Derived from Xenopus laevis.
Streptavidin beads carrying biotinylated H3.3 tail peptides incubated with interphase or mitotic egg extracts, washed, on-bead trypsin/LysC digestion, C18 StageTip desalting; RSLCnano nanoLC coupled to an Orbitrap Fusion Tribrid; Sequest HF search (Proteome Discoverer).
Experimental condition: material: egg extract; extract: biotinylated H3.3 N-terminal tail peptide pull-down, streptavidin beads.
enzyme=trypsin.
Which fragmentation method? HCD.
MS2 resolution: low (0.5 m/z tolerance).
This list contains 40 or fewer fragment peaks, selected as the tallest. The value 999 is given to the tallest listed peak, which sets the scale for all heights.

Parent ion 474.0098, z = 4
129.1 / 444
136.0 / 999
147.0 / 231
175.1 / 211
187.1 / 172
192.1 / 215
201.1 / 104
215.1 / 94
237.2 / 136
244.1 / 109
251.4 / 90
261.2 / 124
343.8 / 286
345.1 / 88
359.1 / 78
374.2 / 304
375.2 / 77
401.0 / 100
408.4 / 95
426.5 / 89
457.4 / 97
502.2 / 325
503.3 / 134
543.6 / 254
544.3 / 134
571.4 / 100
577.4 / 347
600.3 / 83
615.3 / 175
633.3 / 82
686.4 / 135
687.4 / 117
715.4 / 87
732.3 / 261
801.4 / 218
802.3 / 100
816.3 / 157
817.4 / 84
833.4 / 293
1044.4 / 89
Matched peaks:
175.1,y1
374.2,y3
502.2,y4
615.3,y5
686.4,y6
343.8,y6++
801.4,y7
543.6,y14+++
577.4,y15+++
833.4,b7-NH3
136.0,imm Y
375.2,y3 13C
503.3,y4 13C
802.3,y7 13C
Candidate peptides:
#1 YTTRLQSEIDALKAQR [0.99]
Mods: none
Calculated monoisotopic mass: 1892.0116 Da
Precursor error: -0.8 ppm
Intensity explained: 53%
Backbone bonds with an ion: 8 of 15
Residues the ladder does not order: T3-I9, A14-Q15